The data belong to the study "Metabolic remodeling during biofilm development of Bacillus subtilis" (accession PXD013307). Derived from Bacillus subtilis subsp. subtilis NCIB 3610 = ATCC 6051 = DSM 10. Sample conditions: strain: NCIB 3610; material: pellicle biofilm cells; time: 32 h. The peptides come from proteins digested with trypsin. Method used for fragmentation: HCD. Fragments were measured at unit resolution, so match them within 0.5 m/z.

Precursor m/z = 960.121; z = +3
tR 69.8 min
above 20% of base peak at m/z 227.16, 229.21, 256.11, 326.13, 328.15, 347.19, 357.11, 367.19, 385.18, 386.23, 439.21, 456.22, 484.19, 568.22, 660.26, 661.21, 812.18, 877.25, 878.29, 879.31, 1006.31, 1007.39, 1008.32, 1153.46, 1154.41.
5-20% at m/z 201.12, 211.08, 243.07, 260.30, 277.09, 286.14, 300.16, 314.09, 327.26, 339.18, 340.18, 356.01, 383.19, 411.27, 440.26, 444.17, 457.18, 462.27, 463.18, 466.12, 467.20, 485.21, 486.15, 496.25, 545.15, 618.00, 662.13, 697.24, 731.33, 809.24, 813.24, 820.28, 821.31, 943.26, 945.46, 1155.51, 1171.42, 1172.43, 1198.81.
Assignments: 347.19: y(3), 462.27: y(4), 660.26: y(6), 820.28: y(7), 877.25: y(8), 439.21: y(8)^2, 1006.31: y(9), 1153.46: y(10), 256.11: b(3), 385.18: b(4), 484.19: b(5), 809.24: b(8), 243.07: y(2)-17, 444.17: y(4)-18, 367.19: b(4)-18, 466.12: b(5)-18, 357.11: a(4), 456.22: a(5), 386.23: b(4) M+1, 661.21: y(6) M+1
Proposed peptide: GVVEVPEVLEEDMIDAFEGC[Carbamidomethyl]PTDSIK (good)
Modified residues: carbamidomethylation on C20; Chemical formula: C124H196N28O46S2; Theoretical neutral mass: 2877.3300 Da; Intensity explained: 46%; Backbone bonds with an ion: 11 of 25; Taxon: Bacillus subtilis; Observed mass: 2877.341 Da